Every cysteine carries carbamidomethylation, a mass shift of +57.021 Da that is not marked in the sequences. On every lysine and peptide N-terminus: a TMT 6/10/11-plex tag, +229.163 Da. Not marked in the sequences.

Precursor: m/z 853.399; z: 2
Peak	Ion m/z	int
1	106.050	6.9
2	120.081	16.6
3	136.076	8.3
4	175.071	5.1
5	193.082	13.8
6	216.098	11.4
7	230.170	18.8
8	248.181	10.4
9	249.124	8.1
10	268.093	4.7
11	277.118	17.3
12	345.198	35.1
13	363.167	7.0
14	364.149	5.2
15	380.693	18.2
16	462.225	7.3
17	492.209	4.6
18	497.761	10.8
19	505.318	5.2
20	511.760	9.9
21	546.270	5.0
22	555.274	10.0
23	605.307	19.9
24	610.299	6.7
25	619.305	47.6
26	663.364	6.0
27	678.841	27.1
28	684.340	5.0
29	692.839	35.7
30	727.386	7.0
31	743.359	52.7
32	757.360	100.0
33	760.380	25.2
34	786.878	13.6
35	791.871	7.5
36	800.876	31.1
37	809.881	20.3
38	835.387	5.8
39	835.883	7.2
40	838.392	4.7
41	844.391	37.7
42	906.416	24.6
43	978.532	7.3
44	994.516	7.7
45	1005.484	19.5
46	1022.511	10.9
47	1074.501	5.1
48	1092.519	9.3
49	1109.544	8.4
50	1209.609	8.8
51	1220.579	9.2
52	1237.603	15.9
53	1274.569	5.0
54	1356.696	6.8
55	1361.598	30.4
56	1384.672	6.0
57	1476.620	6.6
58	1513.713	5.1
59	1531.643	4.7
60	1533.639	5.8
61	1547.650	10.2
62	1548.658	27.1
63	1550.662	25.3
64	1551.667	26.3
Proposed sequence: DSGRDYVSQFESS (prob. 0.99)
PTMs: only the fixed ones | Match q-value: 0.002 | Organism: Mus musculus | Precursor neutral mass: 1704.783 Da | Peptide ends: one end was not made by the enzyme | Order not shown by the fragments: G3-D5
Fragment matches: 106.050 -> y1, 193.082 -> y2, 1274.569 -> y11, 1361.598 -> y12, 345.198 -> b1, 760.380 -> b5, 462.225 -> b6^2+, 1022.511 -> b7, 511.760 -> b7^2+, 1109.544 -> b8, 555.274 -> b8^2+, 1237.603 -> b9, 619.305 -> b9^2+, 1384.672 -> b10, 692.839 -> b10^2+, 1513.713 -> b11, 757.360 -> b11^2+, 800.876 -> b12^2+, 175.071 -> y2-H2O, 743.359 -> b5-NH3, 906.416 -> b6-NH3, 1005.484 -> b7-NH3, 1092.519 -> b8-NH3, 546.270 -> b8-H2O^2+, 1220.579 -> b9-NH3, 610.299 -> b9-H2O^2+, 791.871 -> b12-H2O^2+, 994.516 -> a7, 1209.609 -> a9, 844.391 -> precursor-H2O^2+, 216.098 -> internal-SQ, 249.124 -> internal-FE-CO, 277.118 -> internal-FE, 363.167 -> internal-SQF, 364.149 -> internal-FES, 492.209 -> internal-SQFE, 120.081 -> imm F, 136.076 -> imm Y, 230.170 -> tag ion

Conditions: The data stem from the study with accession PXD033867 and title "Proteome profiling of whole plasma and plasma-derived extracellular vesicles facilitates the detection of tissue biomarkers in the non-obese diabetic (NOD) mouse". The sample derives from Mus musculus. Sample conditions: strain: NOD; fraction: HiRIEF fraction 02. enzyme=trypsin. Spectra were recorded on Q Exactive HF using HCD fragmentation.